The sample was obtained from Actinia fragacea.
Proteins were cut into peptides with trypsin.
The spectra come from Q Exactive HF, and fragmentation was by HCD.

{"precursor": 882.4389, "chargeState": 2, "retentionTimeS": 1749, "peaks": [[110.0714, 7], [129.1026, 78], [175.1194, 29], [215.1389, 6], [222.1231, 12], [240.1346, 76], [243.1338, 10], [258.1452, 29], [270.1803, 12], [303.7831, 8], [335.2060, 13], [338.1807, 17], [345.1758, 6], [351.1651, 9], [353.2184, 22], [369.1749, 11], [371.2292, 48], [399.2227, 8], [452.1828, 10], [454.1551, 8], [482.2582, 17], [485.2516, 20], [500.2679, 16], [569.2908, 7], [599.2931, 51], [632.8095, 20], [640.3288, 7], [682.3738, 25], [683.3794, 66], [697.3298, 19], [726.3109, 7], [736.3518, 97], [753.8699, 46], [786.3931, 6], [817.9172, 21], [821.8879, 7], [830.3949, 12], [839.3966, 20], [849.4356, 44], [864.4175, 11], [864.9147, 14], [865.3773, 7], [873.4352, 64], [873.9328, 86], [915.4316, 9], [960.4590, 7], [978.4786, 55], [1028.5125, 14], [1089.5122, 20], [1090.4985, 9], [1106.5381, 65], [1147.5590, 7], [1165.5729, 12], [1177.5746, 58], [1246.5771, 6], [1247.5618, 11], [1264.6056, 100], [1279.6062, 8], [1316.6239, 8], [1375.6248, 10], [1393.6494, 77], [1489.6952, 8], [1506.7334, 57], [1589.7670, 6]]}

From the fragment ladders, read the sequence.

Precursor m/z 882.4389 at 2+ works out to 1762.863 Da neutral mass.

Reading the y ions from the C-terminus, with water plus a proton (19.018) as the start:
y1 175.1194: +156.1016 = R
y2 338.1807: +163.0613 = Y
y3 485.2516: +147.0709 = F
y4 599.2931: +114.0415 = N
y5 736.3518: +137.0587 = H
y6 849.4356: +113.0838 = L/I
y7 978.4786: +129.0430 = E
y8 1106.5381: +128.0595 = Q
y9 1177.5746: +71.0365 = A
y10 1264.6056: +87.0310 = S
y11 1393.6494: +129.0438 = E
y12 1506.7334: +113.0840 = L/I
From the final y ion to the full peptide (MH+): 257.14 = a gap (could be E + K, or R + T, in either order)

b series, read from the N-terminus, beginning at a proton (1.007):
b2 258.1452: +257.1379 = a gap (could be E + K, or R + T, in either order)
b3 371.2292: +113.0840 = L/I
b4 500.2679: +129.0387 = E
b? 786.3931: +286.1252 = an unread stretch
b? 915.4316: +129.0385 = E
b? 1028.5125: +113.0809 = L/I
b? 1165.5729: +137.0604 = H
b? 1589.7670: +424.1941 = an unread stretch
Subtract the last b ion from the whole peptide (MH+, less water): 156.09 = R

Putting the steps together: [257.1379]LESAQELHNFYR. This is not a full sequence. Mass does not tell L from I, so L stands for either.

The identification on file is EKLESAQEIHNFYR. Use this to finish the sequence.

Gap 257.1379 -> EK (257.138)
Peptide mass: 1762.864 Da (calculated).

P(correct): 99%
Identified fragments: {"Imm-H": 110.0714, "y(1)": 175.1194, "int LE-CO": 215.1389, "b(2)-H2O": 240.1346, "int LE": 243.1338, "b(2)": 258.1452, "y(2)": 338.1807, "b(3)-H2O": 353.2184, "b(3)": 371.2292, "b(4)-H2O": 482.2582, "y(3)": 485.2516, "b(4)": 500.2679, "b(5)-H2O": 569.2908, "y(4)": 599.2931, "y(10) 2+": 632.8095, "y(11) 2+": 697.3298, "y(5)": 736.3518, "y(12) 2+": 753.8699, "b(7)": 786.3931, "y(13) 2+": 817.9172, "y(6)": 849.4356, "precursor-H2O 2+": 873.4352, "precursor-NH3 2+": 873.9328, "b(8)": 915.4316, "y(7)-H2O": 960.4590, "y(7)": 978.4786, "b(9)": 1028.5125, "y(8)-NH3": 1089.5122, "y(8)": 1106.5381, "b(10)-H2O": 1147.5590, "b(10)": 1165.5729, "y(9)": 1177.5746, "y(10)-H2O": 1246.5771, "y(10)-NH3": 1247.5618, "y(10)": 1264.6056, "y(11)-H2O": 1375.6248, "y(11)": 1393.6494, "y(12)-NH3": 1489.6952, "y(12)": 1506.7334, "b(13)": 1589.7670}